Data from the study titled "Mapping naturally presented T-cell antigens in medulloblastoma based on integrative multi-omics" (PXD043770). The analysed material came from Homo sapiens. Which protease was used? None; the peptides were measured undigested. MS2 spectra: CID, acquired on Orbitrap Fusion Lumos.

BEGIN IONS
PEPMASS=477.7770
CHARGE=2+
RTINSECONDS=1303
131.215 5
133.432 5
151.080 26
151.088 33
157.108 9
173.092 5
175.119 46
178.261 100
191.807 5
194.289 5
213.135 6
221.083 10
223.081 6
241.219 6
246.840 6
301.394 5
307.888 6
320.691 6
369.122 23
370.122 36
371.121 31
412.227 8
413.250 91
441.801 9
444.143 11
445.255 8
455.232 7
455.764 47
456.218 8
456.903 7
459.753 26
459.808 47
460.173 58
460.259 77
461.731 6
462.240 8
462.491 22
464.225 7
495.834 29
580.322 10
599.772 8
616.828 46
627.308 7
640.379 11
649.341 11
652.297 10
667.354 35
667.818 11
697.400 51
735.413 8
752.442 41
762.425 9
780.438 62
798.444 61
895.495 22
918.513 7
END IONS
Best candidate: RTGPPASIR [high, 99%]
Chemical formula: C40H71N15O12
Calculated mass: 953.5407 Da
Cleavages seen: 7 of 8
Source protein: Microtubule cross-linking factor 3 (MTCL3, Q5TF21)
Position in protein: 88-96
Protein's organism: Homo sapiens
Fragment assignments:
  780.438 b(8)
  798.444 y(8)
  697.400 y(7)
  175.119 y(1)
  752.442 a(8)
  667.354 b(7)
  640.379 y(6)
  649.341 b(7)-H2O
  580.322 b(6)
  157.108 y(1)-H2O
  762.425 b(8)-H2O
  412.227 b(4)
  320.691 y(6) 2+